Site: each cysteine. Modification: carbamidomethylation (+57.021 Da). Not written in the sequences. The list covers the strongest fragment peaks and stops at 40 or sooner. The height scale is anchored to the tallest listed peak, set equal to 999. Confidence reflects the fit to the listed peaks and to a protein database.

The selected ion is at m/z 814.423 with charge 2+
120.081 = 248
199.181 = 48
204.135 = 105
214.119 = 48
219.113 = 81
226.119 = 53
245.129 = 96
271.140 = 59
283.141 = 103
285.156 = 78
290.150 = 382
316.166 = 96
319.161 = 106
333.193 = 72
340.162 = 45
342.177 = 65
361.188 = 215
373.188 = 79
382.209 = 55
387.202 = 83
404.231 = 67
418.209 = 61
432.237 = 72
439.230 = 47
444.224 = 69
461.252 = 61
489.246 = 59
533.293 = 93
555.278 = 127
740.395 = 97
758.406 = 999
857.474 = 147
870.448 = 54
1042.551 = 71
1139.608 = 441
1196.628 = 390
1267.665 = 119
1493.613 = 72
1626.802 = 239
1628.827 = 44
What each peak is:
120.081  imm. F
204.135  y2
219.113  internal-AF
226.119  internal-PQ
283.141  internal-PGQ
285.156  internal-GQV
290.150  b3
319.161  y3
333.193  a4
340.162  internal-GPGQ
361.188  b4
382.209  internal-PGQV
461.252  a6
489.246  b6
533.293  y5
555.278  internal-PQTLD
740.395  y7-H2O
758.406  y7
857.474  y8
870.448  b10
1042.551  y10
1139.608  y11
1267.665  y13
Peptide: AAFAAGPGQVPQTLDGK [confident]
Backbone bonds with an ion: 9 of 16
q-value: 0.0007
From protein: Ornithine carbamoyltransferase, mitochondrial (SMACR_02389, A0A8S8ZQK0)
Residues: 61-77
Taxon: Sordaria macrospora
Observed mass: 1626.831 Da
Order not fixed by the main ion series: A1-F3, A5-G6, G8-Q9, P11-Q12, T13-L14, G16-K17

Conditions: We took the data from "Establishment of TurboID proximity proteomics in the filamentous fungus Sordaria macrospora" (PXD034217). Sampled organism(s): Sordaria macrospora. Recorded for this sample: material: mycelium; medium: Sordaria Westergaard's medium with 50 nM biotin and 40 mg/L arginine; time: 4 days growth; treatment: biotin boost 10 µM, 30 min; extract: biotin affinity purification (Strep-Tactin). Digest: trypsin. MS/MS acquired on Q Exactive HF. Processing: isotope clusters collapsed and converted to charge 1; other peaks left as measured.